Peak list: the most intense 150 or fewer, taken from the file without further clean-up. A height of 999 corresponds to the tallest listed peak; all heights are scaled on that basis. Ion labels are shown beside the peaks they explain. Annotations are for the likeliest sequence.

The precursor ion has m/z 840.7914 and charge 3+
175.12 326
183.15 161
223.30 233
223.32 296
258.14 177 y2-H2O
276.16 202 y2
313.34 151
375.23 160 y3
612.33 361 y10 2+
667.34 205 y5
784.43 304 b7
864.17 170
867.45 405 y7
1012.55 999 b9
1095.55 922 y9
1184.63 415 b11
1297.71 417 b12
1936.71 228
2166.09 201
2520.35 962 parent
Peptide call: RNVLDSVIDATLKEVSLEYVEK
Assignment confidence: probable
Modified residues: none | Chemical formula: C111H186N28O38 | Monoisotopic mass: 2519.3483 Da | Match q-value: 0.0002 | Source protein: Putative Mg-chelatase subunit (NVIE_008220, A0A060HIB4) | Residues: 421-442 | Organism: Nitrososphaera viennensis | Stretches of unproven order: R1-V7, I8-D9, A10-T11, E14-V15, S16-L17, E18-Y19, E21-K22

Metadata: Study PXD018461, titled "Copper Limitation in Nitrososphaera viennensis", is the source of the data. The sample under study is from Nitrososphaera viennensis EN76. Conditions of this sample: strain: EN76; material: cells; treatment: copper limitation (TETA chelator); time: 13 days; extract: TRIzol protein extract. Protease for the digest: trypsin. Recorded on Q Exactive Plus. Fragment peaks have been charge-reduced to 1+ wherever their charge could be determined.